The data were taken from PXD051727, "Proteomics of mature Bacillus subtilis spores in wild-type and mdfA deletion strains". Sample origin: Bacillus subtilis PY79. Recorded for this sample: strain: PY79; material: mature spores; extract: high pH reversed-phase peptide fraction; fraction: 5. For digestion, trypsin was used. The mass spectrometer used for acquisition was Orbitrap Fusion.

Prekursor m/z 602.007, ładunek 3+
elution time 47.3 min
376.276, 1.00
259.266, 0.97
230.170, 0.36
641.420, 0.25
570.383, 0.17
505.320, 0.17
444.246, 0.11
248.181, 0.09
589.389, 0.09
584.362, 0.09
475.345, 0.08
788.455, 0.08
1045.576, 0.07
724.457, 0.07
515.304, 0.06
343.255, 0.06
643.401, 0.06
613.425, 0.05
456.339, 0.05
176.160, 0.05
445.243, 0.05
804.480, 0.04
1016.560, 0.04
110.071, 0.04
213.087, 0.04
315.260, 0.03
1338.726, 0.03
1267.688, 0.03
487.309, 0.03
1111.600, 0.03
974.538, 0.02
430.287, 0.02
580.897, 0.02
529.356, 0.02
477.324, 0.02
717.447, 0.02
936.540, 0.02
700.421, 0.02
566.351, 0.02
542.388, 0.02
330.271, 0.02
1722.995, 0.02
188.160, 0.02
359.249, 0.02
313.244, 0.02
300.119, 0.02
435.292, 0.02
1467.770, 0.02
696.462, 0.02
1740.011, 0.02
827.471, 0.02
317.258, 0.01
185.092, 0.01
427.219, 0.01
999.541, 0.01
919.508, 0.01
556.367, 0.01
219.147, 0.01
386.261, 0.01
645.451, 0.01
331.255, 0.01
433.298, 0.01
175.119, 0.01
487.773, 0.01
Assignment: [+229.1629]-ILNAM[+15.9949]PDSQNVK[+229.1629], 99%
Explained intensity: 53%
From protein: Chaperone protein HtpG (htpG, P46208)
Protein's organism: Bacillus subtilis
Measured neutral mass: 1802.999 Da
Identified fragments: 376.28 is y1, 230.17 is intact tag, 641.42 is b4, 570.38 is b3, 589.39 is y3, 475.35 is y2, 788.46 is b5, 724.46 is b5-CH4SO, 343.26 is b1, 613.43 is a4, 456.34 is b2, 804.48 is y5, 1016.56 is y7, 213.09 is internal PD, 315.26 is a1, 717.45 is y4, 936.54 is b7-CH4SO, 700.42 is y4-NH3, 542.39 is a3, 359.25 is y1-NH3, 300.12 is internal PDS, 185.09 is internal PD-CO, 999.54 is y7-NH3, 919.51 is y6